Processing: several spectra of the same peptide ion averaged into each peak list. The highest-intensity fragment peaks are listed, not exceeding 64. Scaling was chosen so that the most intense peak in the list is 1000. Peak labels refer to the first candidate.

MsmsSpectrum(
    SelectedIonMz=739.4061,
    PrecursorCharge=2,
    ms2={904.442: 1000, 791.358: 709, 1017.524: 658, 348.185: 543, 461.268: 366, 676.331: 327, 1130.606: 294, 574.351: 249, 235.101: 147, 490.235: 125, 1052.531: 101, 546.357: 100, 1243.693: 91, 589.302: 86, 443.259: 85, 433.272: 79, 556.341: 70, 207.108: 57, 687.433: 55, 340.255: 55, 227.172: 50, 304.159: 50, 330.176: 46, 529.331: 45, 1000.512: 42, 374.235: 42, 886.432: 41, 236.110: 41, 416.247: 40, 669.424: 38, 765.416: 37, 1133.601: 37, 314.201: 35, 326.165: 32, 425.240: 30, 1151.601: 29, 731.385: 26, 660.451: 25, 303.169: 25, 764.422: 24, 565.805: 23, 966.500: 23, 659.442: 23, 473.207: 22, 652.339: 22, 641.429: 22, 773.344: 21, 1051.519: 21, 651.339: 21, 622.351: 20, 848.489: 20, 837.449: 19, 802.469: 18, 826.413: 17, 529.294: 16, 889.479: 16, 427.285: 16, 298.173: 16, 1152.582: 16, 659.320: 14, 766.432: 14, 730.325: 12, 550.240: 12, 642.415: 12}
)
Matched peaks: 304.159 y2, 490.235 y3, 589.302 y4, 676.331 y5, 791.358 y6, 904.442 y7, 1017.524 y8, 1130.606 y9, 565.805 y9^2+, 1243.693 y10, 622.351 y10^2+, 235.101 b2, 348.185 b3, 461.268 b4, 574.351 b5, 687.433 b6, 802.469 b7, 889.479 b8, 473.207 y3-NH3, 659.320 y5-NH3, 773.344 y6-H2O, 886.432 y7-H2O, 1000.512 y8-NH3, 330.176 b3-H2O, 443.259 b4-H2O, 556.341 b5-H2O, 669.424 b6-H2O, 207.108 a2, 433.272 a4, 546.357 a5, 659.442 a6, 227.172 internal-LL, 340.255 internal-LLL, 374.235 internal-FLL
Top hit: SFLLLLDSVWER 99%
Modifications: none; Molecular formula: C70H108N16O19; Theoretical neutral mass: 1476.7977 Da; Share of listed intensity explained: 87%

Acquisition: Species sampled: Zea mays. The spectra were recorded with CID fragmentation.